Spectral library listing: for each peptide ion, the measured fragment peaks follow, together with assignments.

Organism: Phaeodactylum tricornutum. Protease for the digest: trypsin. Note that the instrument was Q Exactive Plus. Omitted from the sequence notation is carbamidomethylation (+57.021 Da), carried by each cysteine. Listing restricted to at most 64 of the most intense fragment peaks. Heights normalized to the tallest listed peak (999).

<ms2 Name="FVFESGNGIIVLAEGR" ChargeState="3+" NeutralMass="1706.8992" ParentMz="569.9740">
<mz_values>120.080 129.102 130.086 136.075 143.117 147.112 157.133 158.092 159.091 171.112 172.071 175.118 183.148 185.127 185.164 187.144 197.128 199.107 199.180 200.138 201.122 204.134 213.086 213.159 219.148 227.101 228.133 229.116 232.139 240.132 247.145 249.122 255.144 256.200 257.160 260.196 267.149 272.170 277.117 284.195 285.155 288.200 351.200 353.218 357.177 361.182 422.211 432.218 442.276 545.303 548.316 556.363 644.370 668.444 669.443 739.483 740.486 757.453 797.435 838.365 844.505 853.567 854.544 1024.564</mz_values>
<intensity_values>999 299 50 253 387 156 51 100 45 113 214 344 55 48 129 43 52 40 104 42 90 117 118 129 190 39 126 43 219 41 121 100 46 136 42 97 107 52 51 41 119 37 41 37 40 51 85 334 121 423 162 99 352 39 97 170 252 314 90 53 40 186 55 50</intensity_values>
<ion>"F immonium" "" "" "" "int GI-CO" "" "int LA-CO" "y1-NH3" "" "int GI" "int GN" "y1" "" "int LA" "int IV-CO" "" "" "" "" "" "" "" "" "int IV" "a2" "" "" "" "y2" "" "b2" "int FE-CO" "" "" "" "" "" "" "int FE" "int GII" "int NGI" "" "" "" "" "y3" "" "y4" "" "y5" "" "" "y6" "" "" "" "" "y7" "" "b8" "" "" "" ""</ion>
</ms2>
Confidence in the match: 99%

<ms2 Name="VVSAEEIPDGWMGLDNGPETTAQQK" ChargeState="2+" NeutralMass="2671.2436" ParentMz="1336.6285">
<mz_values>199.143 201.086 240.134 258.143 259.091 268.165 270.108 275.170 286.175 288.119 330.128 339.202 342.203 357.212 358.159 369.176 372.176 385.219 386.205 387.187 399.150 403.230 417.161 428.193 443.212 456.186 468.246 474.267 486.256 488.235 498.218 502.252 512.233 516.228 530.244 570.279 575.314 587.301 597.287 601.318 611.301 615.297 629.312 676.361 728.382 757.331 872.360 879.428 902.457 959.478 972.937 1056.493 1073.524 1188.547 1301.624 1358.656 1489.697 1714.773 1732.797 1757.865 1926.897 1927.852 1944.879 1946.848</mz_values>
<intensity_values>94 100 66 111 154 56 86 79 61 184 149 129 57 66 66 71 102 79 81 148 137 78 382 77 66 90 79 164 127 67 174 61 137 336 244 84 150 60 212 64 161 499 329 156 166 77 98 91 246 342 152 86 351 219 70 372 249 56 305 72 119 273 999 400</intensity_values>
<ion>"b2" "int AE" "" "y2-NH3" "int EE" "b3-H2O" "int PDG" "y2" "b3" "int SAE" "int AEE" "b4-H2O" "" "b4" "" "" "int EEI" "y3-H2O" "y3-NH3" "int VSAE" "" "y3" "int SAEE" "" "int AEEI" "int PDGW" "b5-H2O" "y4" "b5" "int WMGL" "" "" "" "" "" "" "y5" "a6" "b6-H2O" "" "" "b6" "" "y6" "b7" "" "" "" "y8" "y9" "y18^2" "y10-NH3" "y10" "y11" "y12" "y13" "y14" "y16-H2O" "y16" "" "" "y18-NH3" "y18" ""</ion>
</ms2>
Confidence in the match: 99%

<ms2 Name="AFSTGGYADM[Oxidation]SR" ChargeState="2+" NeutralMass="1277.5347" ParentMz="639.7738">
<mz_values>101.071 102.055 110.071 116.070 120.081 129.102 130.086 131.081 136.075 141.102 143.081 143.118 147.113 158.092 159.076 161.091 169.097 169.133 171.076 175.119 187.107 189.086 191.117 197.128 198.086 201.123 204.134 215.138 219.112 223.107 226.117 228.097 230.079 251.149 272.170 274.100 288.133 303.176 345.187 409.184 424.757 499.298 531.245 539.251 567.250 589.815 595.250 598.367 680.326 694.308 711.448 751.337 779.392 805.395 808.355 815.331 848.509 872.353 876.429 909.403 973.394 996.435 997.425 1060.428</mz_values>
<intensity_values>152 158 590 108 999 707 185 100 600 151 94 184 241 84 155 124 111 143 159 505 120 84 830 151 120 234 101 81 356 80 88 97 94 107 118 53 109 55 135 110 130 517 95 93 186 94 264 365 116 86 433 116 106 103 318 127 184 283 121 157 112 250 115 152</intensity_values>
<ion>"" "" "" "" "F immonium" "" "" "" "Y immonium" "" "" "" "" "y1-NH3" "" "" "" "" "" "y1" "" "" "a2" "" "" "" "" "" "b2" "" "" "" "" "" "" "" "b3-H2O" "" "y3-CH4SO" "y3" "" "" "" "" "" "" "y5" "" "" "y6-CH4SO" "" "y7-CH4SO" "" "" "y8-CH4SO" "y7" "" "y8" "" "y9-CH4SO" "y9" "y10-CH4SO" "" "y10"</ion>
</ms2>
Confidence in the match: 99%

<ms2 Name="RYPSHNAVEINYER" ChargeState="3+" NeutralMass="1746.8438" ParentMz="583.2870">
<mz_values>129.065 129.102 130.085 133.042 136.075 141.065 143.117 147.112 155.080 158.091 159.076 159.091 169.060 169.096 171.075 173.127 175.118 183.148 186.086 187.070 193.095 195.111 197.127 201.123 209.104 226.117 240.095 240.133 261.154 269.123 297.117 307.163 312.153 321.160 329.674 338.180 364.184 370.169 378.180 391.192 399.703 413.700 440.721 449.232 486.246 504.256 562.264 565.240 569.763 573.766 581.268 588.212 589.273 617.279 641.313 669.818 694.345 745.345 792.401 805.382 823.393 922.452 993.491 1107.551</mz_values>
<intensity_values>70 999 250 70 517 280 67 249 81 181 57 52 222 81 61 161 625 56 272 162 63 63 59 74 50 179 50 79 83 62 51 330 49 291 59 49 72 59 915 55 65 346 196 78 62 352 49 49 53 146 230 54 77 98 185 66 240 64 52 58 459 233 68 75</intensity_values>
<ion>"" "" "" "" "Y immonium" "" "" "" "" "y1-NH3" "" "" "" "" "" "" "y1" "" "int NA" "" "" "" "" "" "" "" "" "" "" "" "" "" "b5-H2O^2" "b5^2" "" "" "" "" "b6^2" "" "" "b7^2" "" "" "b4-H2O" "b4" "" "" "" "" "y4" "" "" "" "b5" "" "y5" "" "" "y6-H2O" "y6" "y7" "y8" "y9"</ion>
</ms2>
Confidence in the match: 99%

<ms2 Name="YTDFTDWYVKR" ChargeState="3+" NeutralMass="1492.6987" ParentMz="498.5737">
<mz_values>103.054 110.071 119.049 120.081 129.066 129.102 130.065 130.086 132.080 136.075 147.044 147.112 157.097 158.092 159.091 170.060 171.076 175.086 175.118 176.106 189.086 192.101 199.071 202.086 217.081 221.127 230.080 231.112 235.107 237.123 247.107 249.122 263.102 265.117 274.118 286.186 302.112 303.213 322.154 346.138 350.148 362.133 364.149 367.701 376.215 385.256 402.281 403.160 433.728 465.176 484.252 548.784 557.786 565.344 615.300 734.395 751.422 809.397 849.425 866.448 949.487 950.477 967.496 1114.569</mz_values>
<intensity_values>11 18 103 325 24 59 34 12 17 999 20 18 15 13 146 14 45 37 194 24 51 306 15 34 89 34 15 15 256 159 21 24 69 42 19 26 23 59 13 47 11 18 47 13 43 14 99 21 28 12 44 12 33 187 22 14 214 11 12 154 12 12 151 34</intensity_values>
<ion>"" "" "" "F immonium" "" "" "" "" "" "Y immonium" "" "" "" "y1-NH3" "W immonium" "" "" "" "y1" "" "int TD-CO" "" "int TD-H2O" "" "int TD" "int FT-CO" "" "int FT-H2O" "int DF-CO" "a2" "b2-H2O" "int FT" "int DF" "b2" "int DW-CO" "y2-NH3" "int DW" "y2" "int WY-CO" "int TDF-H2O" "int WY" "b3-H2O" "int TDF" "y5-NH3^2" "y5^2" "y3-NH3" "y3" "int TDW" "y6^2" "int DWY" "y7^2" "y8-H2O^2" "y8^2" "y4" "y9^2" "y5-NH3" "y5" "" "y6-NH3" "y6" "y7-H2O" "y7-NH3" "y7" "y8"</ion>
</ms2>
Confidence in the match: 99%